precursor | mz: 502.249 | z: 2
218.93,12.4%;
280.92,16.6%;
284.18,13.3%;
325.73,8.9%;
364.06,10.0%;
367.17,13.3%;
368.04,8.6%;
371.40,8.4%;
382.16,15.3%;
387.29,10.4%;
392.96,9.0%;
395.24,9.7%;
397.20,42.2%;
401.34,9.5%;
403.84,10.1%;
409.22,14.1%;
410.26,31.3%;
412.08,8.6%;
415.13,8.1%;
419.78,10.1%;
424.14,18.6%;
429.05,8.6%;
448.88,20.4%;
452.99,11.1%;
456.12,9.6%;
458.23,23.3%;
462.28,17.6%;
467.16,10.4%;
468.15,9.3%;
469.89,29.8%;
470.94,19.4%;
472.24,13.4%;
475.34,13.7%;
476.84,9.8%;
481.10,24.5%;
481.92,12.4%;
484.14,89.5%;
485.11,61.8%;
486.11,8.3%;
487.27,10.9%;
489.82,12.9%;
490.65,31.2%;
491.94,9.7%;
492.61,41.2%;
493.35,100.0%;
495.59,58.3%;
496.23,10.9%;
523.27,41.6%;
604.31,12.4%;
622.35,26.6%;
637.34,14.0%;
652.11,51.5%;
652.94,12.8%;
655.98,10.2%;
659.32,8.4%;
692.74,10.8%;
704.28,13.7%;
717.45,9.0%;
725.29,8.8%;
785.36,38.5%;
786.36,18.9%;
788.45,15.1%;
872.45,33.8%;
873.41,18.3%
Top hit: MSYVVGYGK
ID confidence: very strong
Competing matches: none in contention
PTMs: none | Monoisotopic mass: 1002.4845 Da | Bond coverage: 6 of 8 | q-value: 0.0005 | Order not shown by the fragments: Y7-K9
Peak identities:
218.93,12.4% b2;
280.92,16.6% ?;
284.18,13.3% ?;
325.73,8.9% ?;
364.06,10.0% b3-H2O;
367.17,13.3% y3;
368.04,8.6% ?;
371.40,8.4% ?;
382.16,15.3% b3;
387.29,10.4% ?;
392.96,9.0% ?;
395.24,9.7% ?;
397.20,42.2% ?;
401.34,9.5% ?;
403.84,10.1% ?;
409.22,14.1% ?;
410.26,31.3% ?;
412.08,8.6% ?;
415.13,8.1% ?;
419.78,10.1% ?;
424.14,18.6% y4;
429.05,8.6% ?;
448.88,20.4% ?;
452.99,11.1% ?;
456.12,9.6% ?;
458.23,23.3% ?;
462.28,17.6% ?;
467.16,10.4% ?;
468.15,9.3% ?;
469.89,29.8% ?;
470.94,19.4% ?;
472.24,13.4% ?;
475.34,13.7% ?;
476.84,9.8% ?;
481.10,24.5% b4;
481.92,12.4% ?;
484.14,89.5% ?;
485.11,61.8% ?;
486.11,8.3% ?;
487.27,10.9% ?;
489.82,12.9% ?;
490.65,31.2% ?;
491.94,9.7% ?;
492.61,41.2% ?;
493.35,100.0% parent-H2O²⁺;
495.59,58.3% ?;
496.23,10.9% ?;
523.27,41.6% y5;
604.31,12.4% ?;
622.35,26.6% y6;
637.34,14.0% b6;
652.11,51.5% ?;
652.94,12.8% ?;
655.98,10.2% ?;
659.32,8.4% ?;
692.74,10.8% ?;
704.28,13.7% ?;
717.45,9.0% ?;
725.29,8.8% ?;
785.36,38.5% y7;
786.36,18.9% y7 13C;
788.45,15.1% ?;
872.45,33.8% y8;
873.41,18.3% y8 13C

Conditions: For digestion, trypsin was used. Method used for fragmentation: CID. Fragment masses are of low resolution, good to about 0.5 m/z.